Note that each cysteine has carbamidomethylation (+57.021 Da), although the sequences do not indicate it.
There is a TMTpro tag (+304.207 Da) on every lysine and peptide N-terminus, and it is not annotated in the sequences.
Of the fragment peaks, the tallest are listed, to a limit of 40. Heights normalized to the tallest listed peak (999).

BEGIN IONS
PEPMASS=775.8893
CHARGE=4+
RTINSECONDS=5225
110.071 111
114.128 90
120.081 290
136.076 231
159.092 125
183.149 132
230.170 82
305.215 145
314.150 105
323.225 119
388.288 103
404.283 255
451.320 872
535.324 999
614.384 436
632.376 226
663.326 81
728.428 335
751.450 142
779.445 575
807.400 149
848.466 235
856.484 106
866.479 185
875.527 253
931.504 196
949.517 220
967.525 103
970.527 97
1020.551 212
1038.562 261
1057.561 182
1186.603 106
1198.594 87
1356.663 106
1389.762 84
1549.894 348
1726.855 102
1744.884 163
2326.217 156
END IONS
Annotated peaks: y1+ (451.320), y2+ (614.384), y3+ (728.428), y4+ (856.484), y5+ (970.527), y6+ (1057.561), y7+ (1186.603), y12+ (1744.884), b1+ (404.283), b2+ (535.324), b3+ (632.376), b4+ (779.445), b5+ (866.479), b6+ (967.525), b7+ (1038.562), b8+ (1198.594), b10+ (1356.663), b5-H2O+ (848.466), b6-H2O+ (949.517), b7-H2O+ (1020.551), a4+ (751.450), imm(F) (120.081), imm(Y) (136.076), intact tag (305.215)
Peptide: VMPFSTACGTPLSNFESNQNYK [firm]
Molecular formula: C124[13C]14H212N30[15N]4O42S2
Calculated mass: 3099.5291 Da
Precursor error: -0.3 ppm
Explained intensity: 75%
Cleavages seen: 16 of 21
Taxon: Rattus norvegicus

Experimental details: Organism(s): Rattus norvegicus. Sample conditions: material: hippocampus; time: aged (70 weeks old at start); tmt mix: ethanol gavage and water gavage rats; fraction: 13. The sample was digested using trypsin. Mass spectrometer: Q Exactive HF.